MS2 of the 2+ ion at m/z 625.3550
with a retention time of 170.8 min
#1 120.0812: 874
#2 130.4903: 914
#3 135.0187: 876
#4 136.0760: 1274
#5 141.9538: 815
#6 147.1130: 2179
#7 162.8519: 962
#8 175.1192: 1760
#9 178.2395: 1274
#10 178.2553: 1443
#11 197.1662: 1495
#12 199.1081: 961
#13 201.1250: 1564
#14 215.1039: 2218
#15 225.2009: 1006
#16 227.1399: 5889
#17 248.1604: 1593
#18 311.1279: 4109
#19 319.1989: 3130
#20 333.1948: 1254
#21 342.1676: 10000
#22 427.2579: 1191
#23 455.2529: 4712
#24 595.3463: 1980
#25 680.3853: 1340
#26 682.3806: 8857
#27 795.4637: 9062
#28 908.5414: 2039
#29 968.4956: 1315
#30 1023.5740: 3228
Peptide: (fo)-VVDLISYIATK
Confidence: 90%
Mods: formylation on the N-terminus | Chemical formula: C58H96N12O18 | Bond coverage: 8 of 10 | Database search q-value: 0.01 | Measured neutral mass: 1248.695 Da
Annotation:
ion	m/z
y1+	147.1130
y2+	248.1604
y3+	319.1989
y5+	595.3463
y6+	682.3806
y7+	795.4637
y8+	908.5414
y9+	1023.5740
b2+	227.1399
b3+	342.1676
b4+	455.2529
a4+	427.2579
int IS	201.1250
int VD	215.1039
Imm-Y	136.0760

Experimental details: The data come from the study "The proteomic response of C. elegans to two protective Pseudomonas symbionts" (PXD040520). The analysed material came from Caenorhabditis elegans. Sample details: material: whole body; genotype: wild type; treatment: Escherichia coli OP50 (control); time: 12 h post L4 (young adult); medium: peptone-free medium plates. The proteins had been digested by trypsin. Run on Orbitrap Fusion Lumos, fragmented with HCD.